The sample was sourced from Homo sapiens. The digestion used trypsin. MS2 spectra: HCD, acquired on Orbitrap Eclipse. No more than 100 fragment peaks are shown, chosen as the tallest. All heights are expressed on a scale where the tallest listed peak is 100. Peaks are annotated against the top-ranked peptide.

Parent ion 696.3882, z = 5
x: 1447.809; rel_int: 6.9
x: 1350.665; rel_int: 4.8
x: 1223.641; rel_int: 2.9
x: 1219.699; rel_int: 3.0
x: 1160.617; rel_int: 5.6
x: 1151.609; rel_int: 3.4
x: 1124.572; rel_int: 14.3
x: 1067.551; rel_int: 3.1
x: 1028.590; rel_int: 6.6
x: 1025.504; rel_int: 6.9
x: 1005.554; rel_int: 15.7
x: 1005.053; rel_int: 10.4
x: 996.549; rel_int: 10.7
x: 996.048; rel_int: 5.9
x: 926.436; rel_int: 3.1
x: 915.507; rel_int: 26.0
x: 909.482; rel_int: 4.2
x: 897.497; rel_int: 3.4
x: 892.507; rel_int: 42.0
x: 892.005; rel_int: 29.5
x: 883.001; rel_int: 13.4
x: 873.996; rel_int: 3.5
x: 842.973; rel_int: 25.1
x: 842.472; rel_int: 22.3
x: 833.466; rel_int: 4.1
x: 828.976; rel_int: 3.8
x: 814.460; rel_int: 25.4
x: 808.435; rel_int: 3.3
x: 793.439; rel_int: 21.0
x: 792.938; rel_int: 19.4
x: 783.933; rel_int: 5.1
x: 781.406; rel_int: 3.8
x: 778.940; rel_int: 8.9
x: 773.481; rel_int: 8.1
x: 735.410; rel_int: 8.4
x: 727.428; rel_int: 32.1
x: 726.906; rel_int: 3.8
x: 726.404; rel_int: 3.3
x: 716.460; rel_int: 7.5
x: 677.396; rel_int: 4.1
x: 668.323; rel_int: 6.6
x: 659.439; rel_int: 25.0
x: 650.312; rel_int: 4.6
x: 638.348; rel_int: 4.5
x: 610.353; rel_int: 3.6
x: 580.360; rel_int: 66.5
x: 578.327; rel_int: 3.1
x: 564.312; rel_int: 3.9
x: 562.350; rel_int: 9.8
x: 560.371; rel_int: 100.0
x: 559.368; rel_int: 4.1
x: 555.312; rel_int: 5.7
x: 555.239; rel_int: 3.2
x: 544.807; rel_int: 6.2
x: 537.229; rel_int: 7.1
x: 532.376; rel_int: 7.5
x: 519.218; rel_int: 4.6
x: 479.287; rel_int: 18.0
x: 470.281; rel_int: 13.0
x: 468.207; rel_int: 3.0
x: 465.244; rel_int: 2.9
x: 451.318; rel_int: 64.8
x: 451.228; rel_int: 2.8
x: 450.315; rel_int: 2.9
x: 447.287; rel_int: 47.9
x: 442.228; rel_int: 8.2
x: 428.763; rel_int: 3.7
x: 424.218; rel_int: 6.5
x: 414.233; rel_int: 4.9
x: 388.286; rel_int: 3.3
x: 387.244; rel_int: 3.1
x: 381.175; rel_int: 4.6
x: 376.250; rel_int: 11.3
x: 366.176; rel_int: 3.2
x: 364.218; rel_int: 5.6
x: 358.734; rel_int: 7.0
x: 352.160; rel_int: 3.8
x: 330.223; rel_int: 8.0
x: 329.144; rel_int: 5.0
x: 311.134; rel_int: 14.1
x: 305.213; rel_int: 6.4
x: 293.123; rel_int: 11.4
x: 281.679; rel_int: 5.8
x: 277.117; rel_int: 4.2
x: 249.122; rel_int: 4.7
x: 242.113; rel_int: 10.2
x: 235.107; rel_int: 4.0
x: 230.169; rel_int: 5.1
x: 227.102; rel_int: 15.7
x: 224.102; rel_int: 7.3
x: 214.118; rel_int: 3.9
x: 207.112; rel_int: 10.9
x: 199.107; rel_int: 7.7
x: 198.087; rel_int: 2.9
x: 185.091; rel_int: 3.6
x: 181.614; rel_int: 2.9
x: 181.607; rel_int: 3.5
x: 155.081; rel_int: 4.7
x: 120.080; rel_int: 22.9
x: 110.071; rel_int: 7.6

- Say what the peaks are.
  560.371 b3, 580.360 y2, 451.318 y1, 447.287 b2, 892.507 b15++ M+1, 727.428 y3, 892.005 b15++, 915.507 y5, 814.460 y4, 842.973 b14++ M+1, 659.439 b4, 120.080 imm(F), 842.472 b14++, 793.439 b13++ M+1, 792.938 b13++, 227.102 int. PE, 1005.554 b17++ M+1, 883.001 b15-H2O++, 376.250 b1, 207.112 int. SF-CO, 996.549 b17-H2O++ M+1, 1005.053 b17++, 242.113 int. PGS, 562.350 y2-H2O, 735.410 y11++, 442.228 int. PGSSL, 773.481 b6, 199.107 int. PE-CO, 110.071 imm(H), 716.460 b5, 532.376 a3, 224.102 int. PGS-H2O, 1447.809 b12, 1028.590 y6, 305.213 intact tag, 996.048 b17-H2O++, 281.679 y2-H2O++, 555.312 int. PGSSLL, 364.218 y3++, 783.933 b13-H2O++, 329.144 int. PGSS, 155.081 int. PG, 249.122 int. FE-CO, 381.175 int. PEPG, 277.117 int. FE, 833.466 b14-H2O++, 235.107 int. SF, 214.118 int. VGG, 352.160 int. DHV, 726.906 y11-H2O++ M+1, 897.497 y5-H2O, 726.404 y11-H2O++, 555.239 int. PEPGSS, 366.176 int. IDH, 1219.699 b10, 468.207 int. PEPGS, 465.244 int. IDHV, 451.228 int. DHVV

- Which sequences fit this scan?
  (+304.21)-AALVGGTTMIIDHVVPEPGSSLLTSFEK(+304.21) (almost certain)